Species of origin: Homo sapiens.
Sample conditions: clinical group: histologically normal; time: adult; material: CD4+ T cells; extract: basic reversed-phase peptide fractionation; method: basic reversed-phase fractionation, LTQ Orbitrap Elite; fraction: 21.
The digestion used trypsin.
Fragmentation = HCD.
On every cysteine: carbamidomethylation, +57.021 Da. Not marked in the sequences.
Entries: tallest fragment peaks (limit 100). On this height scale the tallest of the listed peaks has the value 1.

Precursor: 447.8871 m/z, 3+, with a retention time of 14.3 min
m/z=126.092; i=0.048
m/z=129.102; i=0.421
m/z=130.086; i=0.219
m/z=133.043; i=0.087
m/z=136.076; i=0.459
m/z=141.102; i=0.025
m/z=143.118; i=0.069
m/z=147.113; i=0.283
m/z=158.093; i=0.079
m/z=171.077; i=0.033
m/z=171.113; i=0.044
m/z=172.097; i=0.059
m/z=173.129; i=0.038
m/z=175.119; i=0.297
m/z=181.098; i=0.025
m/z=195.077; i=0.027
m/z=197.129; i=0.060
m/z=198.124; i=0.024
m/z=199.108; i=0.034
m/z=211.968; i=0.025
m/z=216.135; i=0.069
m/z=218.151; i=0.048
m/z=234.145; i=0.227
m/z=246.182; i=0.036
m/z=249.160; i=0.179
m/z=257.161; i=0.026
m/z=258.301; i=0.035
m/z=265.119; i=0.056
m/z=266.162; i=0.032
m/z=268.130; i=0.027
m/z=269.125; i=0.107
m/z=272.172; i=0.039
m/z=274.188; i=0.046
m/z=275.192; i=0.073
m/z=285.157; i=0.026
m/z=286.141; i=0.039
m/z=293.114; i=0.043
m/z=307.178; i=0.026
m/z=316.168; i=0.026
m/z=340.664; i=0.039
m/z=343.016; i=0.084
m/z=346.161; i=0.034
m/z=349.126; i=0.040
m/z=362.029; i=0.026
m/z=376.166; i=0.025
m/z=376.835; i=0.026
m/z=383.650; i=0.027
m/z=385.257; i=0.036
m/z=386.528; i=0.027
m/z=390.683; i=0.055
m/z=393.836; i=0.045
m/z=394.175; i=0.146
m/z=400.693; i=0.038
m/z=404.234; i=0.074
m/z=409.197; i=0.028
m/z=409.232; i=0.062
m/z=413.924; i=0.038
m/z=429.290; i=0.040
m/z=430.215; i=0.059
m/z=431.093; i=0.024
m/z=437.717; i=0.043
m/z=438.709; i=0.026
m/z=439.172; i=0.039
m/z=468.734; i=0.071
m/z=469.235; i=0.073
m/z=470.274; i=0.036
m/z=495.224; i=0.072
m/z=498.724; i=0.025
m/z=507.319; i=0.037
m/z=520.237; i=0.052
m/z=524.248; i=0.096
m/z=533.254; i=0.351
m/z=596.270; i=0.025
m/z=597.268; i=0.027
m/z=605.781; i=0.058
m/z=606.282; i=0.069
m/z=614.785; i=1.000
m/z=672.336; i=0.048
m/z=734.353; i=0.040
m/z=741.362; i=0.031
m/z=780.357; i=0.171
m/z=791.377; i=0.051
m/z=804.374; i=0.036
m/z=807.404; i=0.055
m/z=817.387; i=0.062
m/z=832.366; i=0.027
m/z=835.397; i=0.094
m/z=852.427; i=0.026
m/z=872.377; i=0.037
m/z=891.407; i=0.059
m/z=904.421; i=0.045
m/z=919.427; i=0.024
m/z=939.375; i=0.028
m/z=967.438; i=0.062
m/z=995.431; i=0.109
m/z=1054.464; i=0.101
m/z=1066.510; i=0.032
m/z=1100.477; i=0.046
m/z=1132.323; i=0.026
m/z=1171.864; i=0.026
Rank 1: IYERPSTTCSK (99%)
Calculated mass: 1340.6395 Da | Mass error: +0.0 ppm | Explained intensity: 56% | Backbone bonds with an ion: 9 of 10 | Protein match: Katanin p80 WD40 repeat-containing subunit B1 (KATNB1, Q9BVA0) | Location: 336-346 | Neutral mass: 1340.639 Da | Residues the ladder does not order: P5-S6
Annotation:
| m/z | ion |
|---|---|
| 129.102 | y1-H2O |
| 130.086 | y1-NH3 |
| 133.043 | immonium C(cam) |
| 136.076 | immonium Y |
| 147.113 | y1 |
| 216.135 | y2-H2O |
| 234.145 | y2 |
| 249.160 | a2 |
| 265.119 | int(YE-CO) |
| 268.130 | int(PST-H2O) |
| 286.141 | int(PST) |
| 293.114 | int(YE) |
| 376.166 | y3-H2O |
| 390.683 | y7^2+ |
| 394.175 | y3 |
| 468.734 | y8^2+ |
| 469.235 | y8^2+ M+1 |
| 495.224 | y4 |
| 524.248 | y9-H2O^2+ |
| 533.254 | y9^2+ |
| 596.270 | y5 |
| 605.781 | y10-H2O^2+ |
| 606.282 | y10-H2O^2+ M+1 |
| 614.785 | y10^2+ |
| 780.357 | y7 |
| 919.427 | y8-NH3 |